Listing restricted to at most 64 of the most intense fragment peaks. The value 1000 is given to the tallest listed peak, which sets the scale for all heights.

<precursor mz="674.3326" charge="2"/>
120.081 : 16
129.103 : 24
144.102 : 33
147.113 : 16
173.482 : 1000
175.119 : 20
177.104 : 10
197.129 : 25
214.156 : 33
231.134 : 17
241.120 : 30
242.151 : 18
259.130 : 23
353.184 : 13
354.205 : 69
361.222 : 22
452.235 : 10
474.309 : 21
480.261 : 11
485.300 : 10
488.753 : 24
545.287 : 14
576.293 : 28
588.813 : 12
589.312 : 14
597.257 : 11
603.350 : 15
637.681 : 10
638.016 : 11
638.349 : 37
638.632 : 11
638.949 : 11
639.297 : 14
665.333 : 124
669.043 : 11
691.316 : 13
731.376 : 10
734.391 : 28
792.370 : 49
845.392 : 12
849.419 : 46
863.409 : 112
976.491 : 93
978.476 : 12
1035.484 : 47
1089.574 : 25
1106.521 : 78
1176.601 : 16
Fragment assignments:
ion	m/z
y1	175.119
y3	361.222
y4	474.309
y5	603.350
y6	734.391
y7	849.419
y9	1035.484
y10	1106.521
b2	242.151
b4-NH3	353.184
b6-NH3	597.257
a2	214.156
precursor-H2O^2	665.333
Likeliest peptide: QLAGEDMEISVR
Match probability: 99%
Alternatives: n/a
Mods: none
Monoisotopic mass: 1346.6500 Da
Precursor mass error: +0.5 ppm
Bond coverage: 8 of 11
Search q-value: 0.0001
Stretches of unproven order: Q1-L2, G4-E5, S10-V11

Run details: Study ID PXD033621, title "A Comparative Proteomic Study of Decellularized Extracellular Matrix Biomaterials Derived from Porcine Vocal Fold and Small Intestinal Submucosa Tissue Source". Sample: Sus scrofa. Conditions of this sample: material: vocal fold; treatment: native (not decellularized). Proteins were digested with trypsin. The instrument used was Orbitrap Fusion.